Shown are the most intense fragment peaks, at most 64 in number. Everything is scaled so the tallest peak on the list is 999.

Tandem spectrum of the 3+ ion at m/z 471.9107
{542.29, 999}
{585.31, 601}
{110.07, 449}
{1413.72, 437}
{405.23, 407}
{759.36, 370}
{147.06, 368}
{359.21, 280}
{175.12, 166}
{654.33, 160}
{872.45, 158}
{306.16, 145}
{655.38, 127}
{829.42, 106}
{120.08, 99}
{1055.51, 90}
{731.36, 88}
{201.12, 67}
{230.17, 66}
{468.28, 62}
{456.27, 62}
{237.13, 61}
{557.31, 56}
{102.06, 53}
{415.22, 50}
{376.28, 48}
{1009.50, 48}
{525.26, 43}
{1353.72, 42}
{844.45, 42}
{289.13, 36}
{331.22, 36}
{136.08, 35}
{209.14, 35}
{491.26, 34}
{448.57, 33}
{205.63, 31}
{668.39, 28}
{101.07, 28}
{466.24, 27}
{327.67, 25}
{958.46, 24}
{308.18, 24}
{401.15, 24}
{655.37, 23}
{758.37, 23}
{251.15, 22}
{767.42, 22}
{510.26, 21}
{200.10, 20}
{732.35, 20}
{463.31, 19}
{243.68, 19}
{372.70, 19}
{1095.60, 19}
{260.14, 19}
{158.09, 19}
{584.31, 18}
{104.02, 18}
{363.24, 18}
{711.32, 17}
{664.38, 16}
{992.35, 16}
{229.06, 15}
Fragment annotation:
| m/z | ion |
|---|---|
| 175.12 | y1 |
| 306.16 | y2 |
| 405.23 | y3 |
| 542.29 | y4 |
| 655.37 | y5 |
| 829.42 | y6 |
| 415.22 | y6^2 |
| 958.46 | y7 |
| 1055.51 | y8 |
| 359.21 | b1 |
| 456.27 | b2 |
| 585.31 | b3 |
| 759.36 | b4 |
| 872.45 | b5 |
| 1009.50 | b6 |
| 158.09 | y1-NH3 |
| 289.13 | y2-NH3 |
| 525.26 | y4-NH3 |
| 331.22 | a1 |
| 557.31 | a3 |
| 731.36 | a4 |
| 844.45 | a5 |
| 1413.72 | parent |
| 209.14 | int(HV-CO) |
| 237.13 | int(HV) |
| 251.15 | int(IH) |
| 401.15 | int(PEC(pam)) |
| 102.06 | imm E |
| 110.07 | imm H |
| 230.17 | cleaved tag |
Sequences that fit: {"(tmt)-EPEC(pam)IHVMR": "99%"}
Modified residues: a TMT 6/10/11-plex tag on the N-terminus and propionamide on C4
Molecular formula: C57[13C]4H101N16[15N]O17S2
Calculated monoisotopic mass: 1412.7107 Da
Error: -0.3 ppm
Matched intensity: 76%
Bonds covered: 8 of 8
Protein: Heat shock 70 kDa protein 12A (Hspa12a, Q8K0U4)
Protein positions: 77-85
Protein's organism: Mus musculus
Precursor neutral mass: 1412.710 Da

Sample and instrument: Sampled organism(s): Mus musculus. The sample: material: brain myelin; mixed conditions: wild type and FA2H knockout at 6, 13 and 17 months. The sample was digested using trypsin. Spectra from LTQ Orbitrap Velos. Peaks come from MaxQuant's processed lists, in which most multiply charged fragments are given as 1+.